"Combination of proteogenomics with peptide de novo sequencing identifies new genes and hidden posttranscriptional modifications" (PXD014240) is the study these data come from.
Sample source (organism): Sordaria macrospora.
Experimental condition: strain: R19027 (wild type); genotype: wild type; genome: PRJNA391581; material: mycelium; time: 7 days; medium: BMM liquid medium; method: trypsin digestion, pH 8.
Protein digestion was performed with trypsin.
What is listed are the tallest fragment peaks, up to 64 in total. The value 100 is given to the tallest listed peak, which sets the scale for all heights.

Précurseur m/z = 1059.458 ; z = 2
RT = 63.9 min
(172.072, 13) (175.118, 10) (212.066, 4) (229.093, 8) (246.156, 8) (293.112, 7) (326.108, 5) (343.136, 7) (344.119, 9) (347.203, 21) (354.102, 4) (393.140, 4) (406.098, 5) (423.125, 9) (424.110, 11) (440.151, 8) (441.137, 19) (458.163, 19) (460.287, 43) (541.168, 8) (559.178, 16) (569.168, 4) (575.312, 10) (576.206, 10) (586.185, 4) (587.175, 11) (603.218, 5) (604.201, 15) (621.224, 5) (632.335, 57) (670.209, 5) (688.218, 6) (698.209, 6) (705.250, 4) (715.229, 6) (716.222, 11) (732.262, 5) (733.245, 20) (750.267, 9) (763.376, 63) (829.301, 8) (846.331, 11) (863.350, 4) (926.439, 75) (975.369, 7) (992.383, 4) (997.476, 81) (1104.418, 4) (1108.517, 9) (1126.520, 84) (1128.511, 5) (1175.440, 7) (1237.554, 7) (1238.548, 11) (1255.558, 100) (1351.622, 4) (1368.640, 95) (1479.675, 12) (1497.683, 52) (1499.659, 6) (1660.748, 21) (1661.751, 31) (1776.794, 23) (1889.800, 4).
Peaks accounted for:
y1: 175.12
y2: 246.16
y3: 347.20
y4: 460.29
y5: 575.31
y6: 632.34
y7: 763.38
y8: 926.44
y9: 997.48
y10: 1126.52
y11: 1255.56
y12: 1368.64
y13: 1497.68
y14: 1660.75
b2: 172.07
b3: 229.09
b4: 343.14
b5: 458.16
b6: 621.22
b7: 750.27
b8: 863.35
y10-18: 1108.52
y11-18: 1237.55
y12-17: 1351.62
y13-18: 1479.68
b3-17: 212.07
b4-17: 326.11
b5-18: 440.15
b5-17: 441.14
b6-18: 603.22
b6-17: 604.20
b7-18: 732.26
b7-17: 733.25
b8-17: 846.33
b9-17: 975.37
b10-17: 1104.42
b11-17: 1175.44
YE internal: 293.11
GGND internal: 344.12
NDY internal: 393.14
y14 13C: 1661.75
Proposed peptide: NGGNDYELEEAYMGDITAR - near certain
Calculated monoisotopic mass: 2116.9008 Da; Share of listed intensity explained: 84%; Backbone bonds with an ion: 17 of 18; Protein match: Ubiquitin-conjugating enzyme E2 1 (SMACR_03927, A0A8S9A346); Location: 212-230; Neutral mass: 2116.901 Da; Order taken from the database: N1-G2